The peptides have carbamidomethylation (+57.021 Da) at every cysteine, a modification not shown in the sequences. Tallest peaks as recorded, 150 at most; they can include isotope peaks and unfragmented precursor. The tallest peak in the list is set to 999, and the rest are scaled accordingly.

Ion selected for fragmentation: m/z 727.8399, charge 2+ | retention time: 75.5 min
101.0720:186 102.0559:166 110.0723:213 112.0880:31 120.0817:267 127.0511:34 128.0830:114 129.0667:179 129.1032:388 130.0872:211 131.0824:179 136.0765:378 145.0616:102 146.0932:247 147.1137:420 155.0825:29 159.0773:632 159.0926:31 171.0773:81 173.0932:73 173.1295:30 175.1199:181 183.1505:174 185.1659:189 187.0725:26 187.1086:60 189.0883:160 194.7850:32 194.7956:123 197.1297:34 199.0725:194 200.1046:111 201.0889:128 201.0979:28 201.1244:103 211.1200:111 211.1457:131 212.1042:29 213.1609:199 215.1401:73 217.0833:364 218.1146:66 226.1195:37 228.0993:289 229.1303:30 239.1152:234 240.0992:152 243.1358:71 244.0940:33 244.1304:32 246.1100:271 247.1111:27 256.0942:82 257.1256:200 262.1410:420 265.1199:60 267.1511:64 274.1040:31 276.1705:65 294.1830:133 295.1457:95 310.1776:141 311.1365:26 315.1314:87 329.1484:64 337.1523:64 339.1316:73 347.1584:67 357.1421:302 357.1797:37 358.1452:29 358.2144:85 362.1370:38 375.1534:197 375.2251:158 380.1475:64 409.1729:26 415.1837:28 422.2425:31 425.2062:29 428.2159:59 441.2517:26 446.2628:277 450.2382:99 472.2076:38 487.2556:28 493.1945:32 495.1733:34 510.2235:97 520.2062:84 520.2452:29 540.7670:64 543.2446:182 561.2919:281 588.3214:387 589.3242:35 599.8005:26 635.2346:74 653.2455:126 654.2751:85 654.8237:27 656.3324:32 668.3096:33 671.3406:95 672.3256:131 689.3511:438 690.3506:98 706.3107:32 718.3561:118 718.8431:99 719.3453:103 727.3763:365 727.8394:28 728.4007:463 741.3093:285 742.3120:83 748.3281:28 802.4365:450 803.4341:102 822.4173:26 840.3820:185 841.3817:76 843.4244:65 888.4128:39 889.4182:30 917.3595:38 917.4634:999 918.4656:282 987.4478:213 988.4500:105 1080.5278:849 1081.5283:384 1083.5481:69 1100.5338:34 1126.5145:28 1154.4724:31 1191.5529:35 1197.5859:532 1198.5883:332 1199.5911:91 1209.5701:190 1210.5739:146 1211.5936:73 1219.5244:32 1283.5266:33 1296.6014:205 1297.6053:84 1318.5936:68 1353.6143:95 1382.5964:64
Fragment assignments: y1 +K at 147.1137; y2 +D at 262.1410; y3 +I at 375.2251; y4 +A at 446.2628; y5 +D at 561.2919; y6 +Q at 689.3511; y7 +I at 802.4365; y8 +D at 917.4634; y9 +Y at 1080.5278; y9^2 at 540.7670; y10 +Q[+0.9840] at 1209.5701; y11 +S at 1296.6014; y12 +G at 1353.6143; b2 +TG at 159.0773; b3 +S at 246.1100; b4 +Q[+0.9840] at 375.1534; b6 +YD at 653.2455; y1-H2O at 129.1032; y1-NH3 at 130.0872; y2-H2O at 244.1304; y6-H2O at 671.3406; y6-NH3 at 672.3256; y10-H2O at 1191.5529; y12-H2O^2 at 668.3096; b3-H2O at 228.0993; b4-H2O at 357.1421; b5-H2O at 520.2062; b6-H2O at 635.2346; a2 at 131.0824; a3 at 218.1146; a4 at 347.1584; p^2 at 727.8394; internal GS-H2O at 127.0511; internal GS at 145.0616; internal DA at 187.0725; internal SQ[+0.9840]-CO at 189.0883; internal SQ[+0.9840]-H2O at 199.0725; internal SQ[+0.9840] at 217.0833; internal QD at 244.0940; internal GSQ[+0.9840]-H2O at 256.0942; internal GSQ[+0.9840] at 274.1040; internal QDA at 315.1314; internal DIQ at 357.1797; internal SQ[+0.9840]Y-H2O at 362.1370; internal SQ[+0.9840]Y at 380.1475; internal DAID at 415.1837; internal IQDA at 428.2159; internal DIQD at 472.2076; internal SQ[+0.9840]YD at 495.1733; internal YDIQ at 520.2452; immonium Q at 101.0720; immonium Y at 136.0765; b3 iso1 at 247.1111; b4-H2O iso1 at 358.1452; y6 iso1 at 690.3506; y7 iso1 at 803.4341; y8 iso1 at 918.4656; y9 iso1 at 1081.5283; y10 iso1 at 1210.5739; y11 iso1 at 1297.6053
Potential peptides:
#1 TGSQ[+0.9840]YDIQDAIDK | 0.99
PTMs: deamidation on Q4
Molecular formula: C61H95N15O26
Calculated mass: 1453.6573 Da
Error: +5.5 ppm
Explained intensity: 54%
Bond coverage: 12 of 12
From protein: Desmoplakin (DSP, P15924)
Position in protein: 2524-2536
Measured neutral mass: 1453.665 Da
Stretches of unproven order: none

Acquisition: Source organism: Homo sapiens. Experimental condition: material: saliva; clinical group: healthy; fraction: 7. The digesting enzyme was trypsin. Dissociation method: HCD.